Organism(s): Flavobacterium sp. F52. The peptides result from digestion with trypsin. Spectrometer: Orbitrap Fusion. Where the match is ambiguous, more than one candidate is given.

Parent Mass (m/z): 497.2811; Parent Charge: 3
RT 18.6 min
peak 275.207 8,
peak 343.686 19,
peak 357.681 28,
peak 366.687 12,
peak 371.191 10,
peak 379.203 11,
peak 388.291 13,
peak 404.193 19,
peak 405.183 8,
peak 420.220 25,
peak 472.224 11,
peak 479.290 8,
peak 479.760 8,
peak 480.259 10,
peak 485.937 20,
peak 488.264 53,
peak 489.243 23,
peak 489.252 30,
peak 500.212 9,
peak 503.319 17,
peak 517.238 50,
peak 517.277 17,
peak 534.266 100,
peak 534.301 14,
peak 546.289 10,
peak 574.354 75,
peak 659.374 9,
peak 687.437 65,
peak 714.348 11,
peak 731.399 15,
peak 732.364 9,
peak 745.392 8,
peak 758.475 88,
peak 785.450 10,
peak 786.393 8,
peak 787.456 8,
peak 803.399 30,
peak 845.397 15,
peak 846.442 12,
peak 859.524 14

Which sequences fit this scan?
KQYNPTAIADLKK (confidence 99%)

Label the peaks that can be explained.
  275.207 y2
  388.291 y3
  503.319 y4
  574.354 y5
  687.437 y6
  758.475 y7
  859.524 y8
  420.220 b3
  534.266 b4
  732.364 b6
  366.687 b6++
  803.399 b7
  517.238 b4-NH3
  714.348 b6-H2O
  357.681 b6-H2O++
  371.191 internal AIAD

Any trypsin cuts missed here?
Cleavage was missed after K1 and K12, for a total of 2.